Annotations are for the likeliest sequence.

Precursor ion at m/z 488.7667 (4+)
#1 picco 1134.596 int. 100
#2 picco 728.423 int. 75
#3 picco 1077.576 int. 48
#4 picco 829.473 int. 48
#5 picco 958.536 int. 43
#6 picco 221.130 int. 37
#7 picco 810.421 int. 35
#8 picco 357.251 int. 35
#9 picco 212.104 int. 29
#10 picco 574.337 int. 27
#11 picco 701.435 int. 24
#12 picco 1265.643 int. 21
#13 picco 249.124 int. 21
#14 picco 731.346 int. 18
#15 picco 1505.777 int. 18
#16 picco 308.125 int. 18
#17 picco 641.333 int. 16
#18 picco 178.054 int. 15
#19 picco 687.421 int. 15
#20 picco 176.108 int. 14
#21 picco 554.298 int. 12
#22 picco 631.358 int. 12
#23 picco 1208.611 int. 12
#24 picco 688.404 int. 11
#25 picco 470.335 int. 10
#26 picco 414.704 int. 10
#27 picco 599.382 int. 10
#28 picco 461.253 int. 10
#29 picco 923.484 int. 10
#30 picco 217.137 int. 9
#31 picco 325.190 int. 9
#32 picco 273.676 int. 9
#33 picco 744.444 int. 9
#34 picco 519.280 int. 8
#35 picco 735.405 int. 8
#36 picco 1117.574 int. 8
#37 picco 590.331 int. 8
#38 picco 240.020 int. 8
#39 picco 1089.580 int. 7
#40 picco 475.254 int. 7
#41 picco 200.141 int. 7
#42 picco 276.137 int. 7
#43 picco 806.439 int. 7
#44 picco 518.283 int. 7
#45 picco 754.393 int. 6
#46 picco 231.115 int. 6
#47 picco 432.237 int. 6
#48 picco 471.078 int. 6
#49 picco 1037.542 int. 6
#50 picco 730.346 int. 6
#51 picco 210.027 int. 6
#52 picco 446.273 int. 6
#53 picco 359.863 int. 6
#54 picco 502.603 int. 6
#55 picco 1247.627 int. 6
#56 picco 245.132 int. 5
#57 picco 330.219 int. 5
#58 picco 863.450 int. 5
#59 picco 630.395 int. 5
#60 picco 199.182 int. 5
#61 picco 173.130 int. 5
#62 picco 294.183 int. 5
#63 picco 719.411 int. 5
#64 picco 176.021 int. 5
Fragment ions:
ion	m/z
y3 +NK(+57.02)K	446.273
y5 +GS	590.331
y7 +GY	810.421
y9 +NI	1037.542
y9^2	519.280
y10 +P	1134.596
y11 +M	1265.643
b4	461.253
b5 +I	574.337
b6 +L	687.421
y10-17	1117.574
y11-18	1247.627
int. YGS	308.125
int. PNI	325.190
Peptide call: FKGQILMPNIGYGSNK(+57.02)K 70%

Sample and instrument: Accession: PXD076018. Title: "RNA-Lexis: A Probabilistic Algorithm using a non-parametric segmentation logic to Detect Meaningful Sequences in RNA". The origin of the sample is Homo sapiens. The proteins had been digested by trypsin. Mass spectrometer: Orbitrap Exploris 480. Fragment m/z values are singly charged equivalents where a charge could be assigned, and as recorded otherwise.